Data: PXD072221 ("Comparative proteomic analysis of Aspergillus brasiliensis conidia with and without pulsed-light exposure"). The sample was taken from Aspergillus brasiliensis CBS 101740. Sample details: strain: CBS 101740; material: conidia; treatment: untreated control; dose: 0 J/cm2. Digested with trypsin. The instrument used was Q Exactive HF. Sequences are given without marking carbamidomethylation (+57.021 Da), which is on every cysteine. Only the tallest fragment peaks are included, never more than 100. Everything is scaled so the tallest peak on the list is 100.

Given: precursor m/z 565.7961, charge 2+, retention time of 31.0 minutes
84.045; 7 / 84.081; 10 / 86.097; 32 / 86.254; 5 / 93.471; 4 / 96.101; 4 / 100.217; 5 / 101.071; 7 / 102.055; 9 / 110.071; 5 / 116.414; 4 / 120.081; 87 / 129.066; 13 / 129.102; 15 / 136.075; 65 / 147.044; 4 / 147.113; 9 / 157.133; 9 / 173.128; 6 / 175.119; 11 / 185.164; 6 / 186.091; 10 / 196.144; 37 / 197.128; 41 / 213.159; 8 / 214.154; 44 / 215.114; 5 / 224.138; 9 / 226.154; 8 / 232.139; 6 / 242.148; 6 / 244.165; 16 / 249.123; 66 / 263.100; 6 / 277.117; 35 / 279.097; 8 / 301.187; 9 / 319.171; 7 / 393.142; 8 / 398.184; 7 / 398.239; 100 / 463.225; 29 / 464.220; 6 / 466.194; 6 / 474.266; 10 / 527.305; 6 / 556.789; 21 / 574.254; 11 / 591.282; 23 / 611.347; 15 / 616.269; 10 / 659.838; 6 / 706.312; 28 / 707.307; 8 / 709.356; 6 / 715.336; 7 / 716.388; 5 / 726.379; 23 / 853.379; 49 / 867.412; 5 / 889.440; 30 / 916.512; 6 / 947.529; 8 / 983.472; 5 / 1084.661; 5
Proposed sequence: QIYDNVPGPK (prob. 99%)
Modified residues: none
Formula: C51H79N13O16
Mass error: +0.8 ppm
Matched intensity: 42%
Cleavages seen: 7 of 9
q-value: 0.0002
Protein's organism: Aspergillus brasiliensis
Residues whose order the peaks leave open: Q1-I2, N5-V6
Annotated peaks: y(1) +K (147.113) | y(2) +P (244.165) | y(3) +G (301.187) | y(4) +P (398.239) | y(6) +NV (611.347) | y(7) +D (726.379) | y(8) +Y (889.440) | b(2) +QI (242.148) | y(1)-H2O (129.102) | y(2)-H2O (226.154) | y(7)-NH3 (709.356) | b(2)-H2O (224.138) | b(5)-H2O (616.269) | b(6)-H2O (715.336) | a(1) (101.071) | a(2) (214.154) | parent-H2O^2+ (556.789) | internal YDN (393.142) | imm(Q-NH3) (84.045) | imm(K-NH3) (84.081) | imm(L/I) (86.097) | imm(Y) (136.075)